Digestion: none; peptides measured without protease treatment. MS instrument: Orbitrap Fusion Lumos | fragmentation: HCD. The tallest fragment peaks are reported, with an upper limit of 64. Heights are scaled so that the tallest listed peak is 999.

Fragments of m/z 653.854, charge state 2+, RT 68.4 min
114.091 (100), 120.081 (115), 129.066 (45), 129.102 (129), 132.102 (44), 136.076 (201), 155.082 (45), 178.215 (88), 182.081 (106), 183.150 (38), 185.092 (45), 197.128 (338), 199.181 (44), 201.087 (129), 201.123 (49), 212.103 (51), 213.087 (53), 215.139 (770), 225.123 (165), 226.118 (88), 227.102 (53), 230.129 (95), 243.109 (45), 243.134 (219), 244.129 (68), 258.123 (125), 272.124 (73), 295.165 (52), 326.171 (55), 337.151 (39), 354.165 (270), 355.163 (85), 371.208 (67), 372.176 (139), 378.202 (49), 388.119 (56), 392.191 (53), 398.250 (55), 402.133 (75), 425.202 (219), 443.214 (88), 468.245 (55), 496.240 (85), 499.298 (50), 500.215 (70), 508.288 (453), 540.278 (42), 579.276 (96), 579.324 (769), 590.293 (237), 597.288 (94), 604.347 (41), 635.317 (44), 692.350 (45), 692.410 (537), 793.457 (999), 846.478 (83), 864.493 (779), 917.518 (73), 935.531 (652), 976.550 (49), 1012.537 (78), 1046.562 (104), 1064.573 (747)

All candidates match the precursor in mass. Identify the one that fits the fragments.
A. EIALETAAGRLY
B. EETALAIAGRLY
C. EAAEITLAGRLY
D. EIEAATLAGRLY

D = EIEAATLAGRLY.

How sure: high, 99%
Fragment matches: 182.081 is y1 +Y, 295.165 is y2 +L, 508.288 is y4 +GR, 579.324 is y5 +A, 692.410 is y6 +L, 793.457 is y7 +T, 864.493 is y8 +A, 935.531 is y9 +A, 1064.573 is y10 +E, 243.134 is b2 +EI, 372.176 is b3 +E, 443.214 is b4 +A, 1012.537 is b10, 846.478 is y8-H2O, 917.518 is y9-H2O, 1046.562 is y10-H2O, 225.123 is b2-H2O, 354.165 is b3-H2O, 425.202 is b4-H2O, 496.240 is b5-H2O, 597.288 is b6-H2O, 215.139 is a2, 129.066 is internal AG, 201.087 is internal EA, 226.118 is internal AAT-H2O, 244.129 is internal AAT, 272.124 is internal EAA, 398.250 is internal LAGR, 136.076 is immonium Y